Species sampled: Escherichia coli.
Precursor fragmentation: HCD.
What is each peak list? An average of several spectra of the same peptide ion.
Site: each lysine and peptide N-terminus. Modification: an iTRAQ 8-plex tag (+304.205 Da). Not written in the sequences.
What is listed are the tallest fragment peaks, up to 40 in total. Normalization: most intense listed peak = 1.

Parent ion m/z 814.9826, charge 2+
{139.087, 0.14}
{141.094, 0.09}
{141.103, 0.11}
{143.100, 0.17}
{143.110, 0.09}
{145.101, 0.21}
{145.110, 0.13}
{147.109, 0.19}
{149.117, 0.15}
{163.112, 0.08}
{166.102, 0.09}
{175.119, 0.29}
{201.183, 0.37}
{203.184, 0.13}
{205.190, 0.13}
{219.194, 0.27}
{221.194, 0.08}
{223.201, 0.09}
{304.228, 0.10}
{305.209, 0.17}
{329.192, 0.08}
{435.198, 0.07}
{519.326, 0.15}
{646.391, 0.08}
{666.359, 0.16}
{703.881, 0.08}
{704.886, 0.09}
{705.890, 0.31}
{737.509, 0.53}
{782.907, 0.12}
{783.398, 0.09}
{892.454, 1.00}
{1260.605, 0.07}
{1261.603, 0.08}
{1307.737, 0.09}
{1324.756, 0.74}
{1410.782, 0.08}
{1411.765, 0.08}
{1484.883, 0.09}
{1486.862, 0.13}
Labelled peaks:
- 175.119: y1 +R
- 666.359: y5
- 892.454: y7 +PE
- 737.509: b1 +K
- 646.391: b6++
- 435.198: y3-NH3
- 305.209: intact tag
Leading candidate: KPETINYR
Match confidence: confident, 99%
Not ruled out: none found
Modifications: only the fixed ones; Molecular formula: C59[13C]14H121N19[15N]2O20; Calculated mass: 1627.9507 Da; Protein match: DNA-directed RNA polymerase subunit beta' (rpoC, P0A8T7); Position in protein: 40-47; Species: Escherichia coli